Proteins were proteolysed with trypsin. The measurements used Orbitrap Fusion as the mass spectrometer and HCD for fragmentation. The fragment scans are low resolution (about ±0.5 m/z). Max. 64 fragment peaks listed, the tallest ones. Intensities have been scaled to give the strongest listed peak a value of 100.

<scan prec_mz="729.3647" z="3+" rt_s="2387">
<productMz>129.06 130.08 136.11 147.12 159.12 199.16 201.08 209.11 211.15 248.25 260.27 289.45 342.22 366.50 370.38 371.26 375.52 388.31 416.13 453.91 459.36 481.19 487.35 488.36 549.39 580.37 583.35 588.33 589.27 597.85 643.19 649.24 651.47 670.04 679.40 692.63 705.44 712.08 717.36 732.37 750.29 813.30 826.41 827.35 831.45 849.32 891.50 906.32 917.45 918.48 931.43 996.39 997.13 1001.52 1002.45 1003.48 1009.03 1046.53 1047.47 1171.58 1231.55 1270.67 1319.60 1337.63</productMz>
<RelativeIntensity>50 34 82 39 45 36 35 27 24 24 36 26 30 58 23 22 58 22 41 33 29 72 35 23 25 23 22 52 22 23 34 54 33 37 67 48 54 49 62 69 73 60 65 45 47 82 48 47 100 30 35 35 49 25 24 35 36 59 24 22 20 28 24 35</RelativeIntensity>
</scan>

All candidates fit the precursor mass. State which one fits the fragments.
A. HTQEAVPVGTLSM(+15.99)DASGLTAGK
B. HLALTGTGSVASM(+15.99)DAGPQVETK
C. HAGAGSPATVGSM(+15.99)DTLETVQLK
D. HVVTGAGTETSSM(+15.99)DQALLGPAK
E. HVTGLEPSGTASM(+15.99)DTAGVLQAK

Candidate C: HAGAGSPATVGSM(+15.99)DTLETVQLK.

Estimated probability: 99%
Peaks accounted for: y1-H2O+ = 129.06, y1+ = 147.12, b2+ = 209.11, y2+ = 260.27, b7++ = 289.45, y3+ = 388.31, b11++ = 453.91, b6+ = 481.19, y4+ = 487.35, y5+ = 588.33, y5+ 13C = 589.27, b8+ = 649.24, y6+ = 717.36, b9+ = 750.29, b10+ = 849.32, b11+ = 906.32, y8+ = 931.43, y9+ = 1046.53, y9+ 13C = 1047.47, y12-H2O+ = 1319.60, y12+ = 1337.63